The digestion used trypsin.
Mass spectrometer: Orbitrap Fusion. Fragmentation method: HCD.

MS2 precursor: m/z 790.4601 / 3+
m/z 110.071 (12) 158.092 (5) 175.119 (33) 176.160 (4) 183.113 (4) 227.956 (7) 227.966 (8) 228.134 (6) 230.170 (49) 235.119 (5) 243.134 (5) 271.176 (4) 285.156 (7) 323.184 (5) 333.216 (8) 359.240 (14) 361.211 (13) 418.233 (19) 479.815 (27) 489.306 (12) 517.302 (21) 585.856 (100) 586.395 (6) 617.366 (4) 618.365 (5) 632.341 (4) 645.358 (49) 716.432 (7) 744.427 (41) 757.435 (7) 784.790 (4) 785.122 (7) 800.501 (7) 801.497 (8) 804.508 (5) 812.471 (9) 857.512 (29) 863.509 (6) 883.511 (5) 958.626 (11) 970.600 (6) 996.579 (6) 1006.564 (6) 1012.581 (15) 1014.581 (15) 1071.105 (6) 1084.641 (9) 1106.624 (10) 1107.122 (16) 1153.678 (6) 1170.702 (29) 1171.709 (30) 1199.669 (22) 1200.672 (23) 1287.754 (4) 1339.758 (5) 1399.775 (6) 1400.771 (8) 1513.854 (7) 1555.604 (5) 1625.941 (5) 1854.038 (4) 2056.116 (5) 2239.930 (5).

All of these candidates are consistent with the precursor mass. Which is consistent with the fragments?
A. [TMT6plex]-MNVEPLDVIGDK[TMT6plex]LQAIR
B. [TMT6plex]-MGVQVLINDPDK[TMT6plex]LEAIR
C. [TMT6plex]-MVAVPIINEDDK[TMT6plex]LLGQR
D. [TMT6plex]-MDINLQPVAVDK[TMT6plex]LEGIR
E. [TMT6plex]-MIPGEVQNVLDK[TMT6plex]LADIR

Answer: B
A count of matched b and y ions gives 3 for A, 17 for B, 2 for C, 2 for D and 3 for E.

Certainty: confident
Peak identities: {"158.09": "y1-NH3", "175.12": "y1", "228.13": "int VQ", "230.17": "tag ion", "243.13": "int LE", "271.18": "y2-NH3", "285.16": "int GVQ", "333.22": "a1", "359.24": "y3", "361.21": "b1", "418.23": "b2", "479.82": "y6(2+)", "489.31": "a3", "517.30": "b3", "585.86": "y8(2+)", "617.37": "a4", "618.37": "y14(3+)", "645.36": "b4", "716.43": "a5", "744.43": "b5", "784.79": "parent-NH3(3+)", "785.12": "parent-NH3(3+)+i", "812.47": "int PDK[TMT6plex]LE", "857.51": "b6", "883.51": "int PDK[TMT6plex]LEA", "958.63": "y6", "970.60": "b7", "996.58": "y16-NH3(2+)", "1084.64": "b8", "1153.68": "y8-NH3", "1170.70": "y8", "1171.71": "y8+i", "1199.67": "b9", "1200.67": "b9+i", "1399.78": "y10", "1400.77": "y10+i", "1625.94": "y12"}